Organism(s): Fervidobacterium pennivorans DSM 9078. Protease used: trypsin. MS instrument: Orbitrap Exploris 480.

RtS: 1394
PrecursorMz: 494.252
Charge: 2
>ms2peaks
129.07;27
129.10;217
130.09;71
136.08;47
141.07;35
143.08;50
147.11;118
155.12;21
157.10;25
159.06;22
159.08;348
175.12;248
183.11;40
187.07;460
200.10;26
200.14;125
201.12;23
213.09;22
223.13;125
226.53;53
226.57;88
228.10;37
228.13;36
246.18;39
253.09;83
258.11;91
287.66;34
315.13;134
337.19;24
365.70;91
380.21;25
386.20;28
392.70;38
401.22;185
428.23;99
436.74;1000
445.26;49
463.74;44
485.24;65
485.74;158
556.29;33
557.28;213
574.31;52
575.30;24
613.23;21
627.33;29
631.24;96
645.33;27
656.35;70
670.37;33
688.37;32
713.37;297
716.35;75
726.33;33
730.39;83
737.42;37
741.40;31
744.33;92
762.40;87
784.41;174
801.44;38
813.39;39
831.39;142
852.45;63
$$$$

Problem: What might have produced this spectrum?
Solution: DAAGVENRR
Assignment confidence: 99%

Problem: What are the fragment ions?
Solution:
- 175.12: y1
- 445.26: y3
- 574.31: y4
- 287.66: y4^2+
- 337.19: y5^2+
- 730.39: y6
- 365.70: y6^2+
- 801.44: y7
- 401.22: y7^2+
- 436.74: y8^2+
- 187.07: b2
- 258.11: b3
- 315.13: b4
- 813.39: b8
- 428.23: y3-NH3
- 557.28: y4-NH3
- 656.35: y5-NH3
- 713.37: y6-NH3
- 784.41: y7-NH3
- 392.70: y7-NH3^2+
- 159.08: a2
- 485.24: prec-H2O^2+
- 485.74: prec-NH3^2+
- 129.07: int. AG
- 129.10: int. GV-CO
- 143.08: int. AA
- 157.10: int. GV
- 200.10: int. AAG
- 228.13: int. AGV

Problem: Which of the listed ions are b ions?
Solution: b2, b3, b4 and b8.

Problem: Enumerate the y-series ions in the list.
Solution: y1, y3, y4, y5, y6, y7 and y8.